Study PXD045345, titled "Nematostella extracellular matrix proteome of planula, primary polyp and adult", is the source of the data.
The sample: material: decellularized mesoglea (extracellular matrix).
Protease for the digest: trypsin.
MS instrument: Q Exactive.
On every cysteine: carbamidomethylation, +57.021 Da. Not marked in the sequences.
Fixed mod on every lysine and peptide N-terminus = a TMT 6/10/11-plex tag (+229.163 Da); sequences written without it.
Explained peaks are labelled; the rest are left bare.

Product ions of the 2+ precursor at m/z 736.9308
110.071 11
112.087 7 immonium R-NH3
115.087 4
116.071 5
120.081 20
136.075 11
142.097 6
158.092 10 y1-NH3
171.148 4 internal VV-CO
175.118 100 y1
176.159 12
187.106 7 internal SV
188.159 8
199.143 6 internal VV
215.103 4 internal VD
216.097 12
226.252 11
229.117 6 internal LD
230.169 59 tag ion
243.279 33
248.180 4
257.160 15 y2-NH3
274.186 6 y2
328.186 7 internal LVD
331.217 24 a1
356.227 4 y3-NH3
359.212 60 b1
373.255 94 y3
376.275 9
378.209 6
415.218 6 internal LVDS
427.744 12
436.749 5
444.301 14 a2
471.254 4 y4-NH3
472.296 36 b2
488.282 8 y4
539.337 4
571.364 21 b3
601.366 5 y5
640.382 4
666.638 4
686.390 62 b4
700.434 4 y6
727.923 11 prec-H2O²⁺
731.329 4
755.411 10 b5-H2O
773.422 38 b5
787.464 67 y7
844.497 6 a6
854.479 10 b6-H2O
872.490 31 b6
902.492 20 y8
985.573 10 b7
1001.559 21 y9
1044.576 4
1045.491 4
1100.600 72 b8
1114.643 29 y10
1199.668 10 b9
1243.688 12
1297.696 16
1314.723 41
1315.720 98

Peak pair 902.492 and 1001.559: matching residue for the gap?
The match is valine (V): gap 99.067, residue mass 99.068.

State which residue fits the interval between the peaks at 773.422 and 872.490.
It works out to 99.068, which fits valine (V) (residue mass 99.068).

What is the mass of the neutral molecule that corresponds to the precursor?
From (m/z − 1.00728) × 2 we get 1471.847 Da.

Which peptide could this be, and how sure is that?
- ELVDSVLDVVR, 0.99

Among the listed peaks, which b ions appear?
b1, b2, b3, b4, b5, b6, b7, b8 and b9.